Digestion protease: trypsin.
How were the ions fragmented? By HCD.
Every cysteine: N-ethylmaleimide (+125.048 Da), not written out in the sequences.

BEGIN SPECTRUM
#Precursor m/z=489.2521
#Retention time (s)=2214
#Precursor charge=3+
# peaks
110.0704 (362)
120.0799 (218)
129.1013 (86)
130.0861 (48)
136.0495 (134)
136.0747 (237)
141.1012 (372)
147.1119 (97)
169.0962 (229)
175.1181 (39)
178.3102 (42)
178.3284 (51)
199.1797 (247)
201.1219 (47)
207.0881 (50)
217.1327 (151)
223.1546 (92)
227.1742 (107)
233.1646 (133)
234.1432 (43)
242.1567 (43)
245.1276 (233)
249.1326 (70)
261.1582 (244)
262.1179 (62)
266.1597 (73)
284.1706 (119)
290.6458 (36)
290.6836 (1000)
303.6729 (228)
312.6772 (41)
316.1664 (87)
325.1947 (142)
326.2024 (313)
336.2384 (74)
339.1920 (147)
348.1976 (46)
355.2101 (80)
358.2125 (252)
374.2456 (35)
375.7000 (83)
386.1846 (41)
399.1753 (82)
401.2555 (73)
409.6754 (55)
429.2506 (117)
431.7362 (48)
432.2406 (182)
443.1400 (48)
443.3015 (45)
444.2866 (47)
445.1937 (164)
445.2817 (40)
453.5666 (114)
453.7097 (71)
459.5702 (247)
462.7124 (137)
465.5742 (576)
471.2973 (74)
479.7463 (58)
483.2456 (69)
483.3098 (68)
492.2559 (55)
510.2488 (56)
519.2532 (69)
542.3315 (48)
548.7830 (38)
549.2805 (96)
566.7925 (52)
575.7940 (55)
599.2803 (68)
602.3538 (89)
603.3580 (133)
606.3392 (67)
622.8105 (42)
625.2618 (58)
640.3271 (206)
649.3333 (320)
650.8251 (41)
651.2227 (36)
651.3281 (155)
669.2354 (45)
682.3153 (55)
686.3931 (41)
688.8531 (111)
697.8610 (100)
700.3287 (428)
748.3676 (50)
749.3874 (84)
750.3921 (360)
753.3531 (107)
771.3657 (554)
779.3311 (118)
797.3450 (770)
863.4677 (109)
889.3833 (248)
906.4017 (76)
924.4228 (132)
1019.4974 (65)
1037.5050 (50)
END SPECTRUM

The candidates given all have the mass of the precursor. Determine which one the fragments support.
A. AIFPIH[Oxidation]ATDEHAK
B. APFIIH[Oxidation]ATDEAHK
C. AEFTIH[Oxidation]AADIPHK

B

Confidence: 90%
Explained peaks: Imm-H (110.07); Imm-F (120.08); y1-H2O (129.10); y1-NH3 (130.09); a2 (141.10); y1 (147.11); b2 (169.10); y2-H2O (266.16); y2 (284.17); b3 (316.17); b6-H2O++ (339.19); b6++ (348.20); y3 (355.21); internal PFI (358.21); internal FII (374.25); y7++ (386.18); a4 (401.26); b4 (429.25); y8-H2O++ (453.71); y8++ (462.71); y12+++ (465.57); internal PFII (471.30); parent-H2O+++ (483.25); y9-H2O++ (510.25); y9++ (519.25); b5 (542.33); y10-H2O++ (566.79); y10++ (575.79); y5 (599.28); y11-H2O++ (640.33); y11++ (649.33); b12-H2O++ (651.33); y6-H2O (682.32); y12-H2O++ (688.85); y12++ (697.86); y6 (700.33); y7-H2O (753.35); y7 (771.37); y8-H2O (906.40); y8 (924.42); y9-H2O (1019.50); y9 (1037.51)